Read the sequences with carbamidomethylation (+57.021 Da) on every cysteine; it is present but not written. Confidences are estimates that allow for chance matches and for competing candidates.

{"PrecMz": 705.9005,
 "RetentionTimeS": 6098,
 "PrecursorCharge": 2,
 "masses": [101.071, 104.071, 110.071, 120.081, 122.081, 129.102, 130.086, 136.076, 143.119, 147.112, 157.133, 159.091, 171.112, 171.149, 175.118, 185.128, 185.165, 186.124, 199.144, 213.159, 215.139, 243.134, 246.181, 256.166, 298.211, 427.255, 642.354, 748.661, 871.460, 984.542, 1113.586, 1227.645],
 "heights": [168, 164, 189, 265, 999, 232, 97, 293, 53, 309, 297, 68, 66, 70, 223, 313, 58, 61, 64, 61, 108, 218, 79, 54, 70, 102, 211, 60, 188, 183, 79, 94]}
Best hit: ALIELTQGPNQVK
Confidence in the match: secure
Alternatives: none in contention
Chemical formula: C62H107N17O20
Calculated monoisotopic mass: 1409.7878 Da
Precursor error: -1.0 ppm
Backbone bonds with an ion: 7 of 12
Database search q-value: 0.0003
Matched peaks: 101.07: imm Q, 129.10: y1-H2O, 130.09: y1-NH3, 147.11: y1, 157.13: a2, 185.13: b2, 246.18: y2, 298.21: b3, 427.26: b4, 642.35: y6, 871.46: y8, 984.54: y9, 1113.59: y10

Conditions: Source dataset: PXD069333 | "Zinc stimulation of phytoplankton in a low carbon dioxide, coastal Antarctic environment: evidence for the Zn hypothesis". Shipboard incubation experiments with natural coastal Antarctic phytoplankton communities tested whether zinc, iron and vitamin B12 limit growth. Seawater was amended with iron, zinc, B12, combinations, or the iron chelator desferrioxamine B, and the biomass was analysed by metaproteomics to detect zinc and iron stress proteins. The sample: organism: marine phytoplankton community (marine metagenome); material: seawater particulate biomass on GFF filter; setting: coastal Antarctic surface ocean, shipboard incubation. enzyme=trypsin. The measurements were made on Orbitrap Fusion.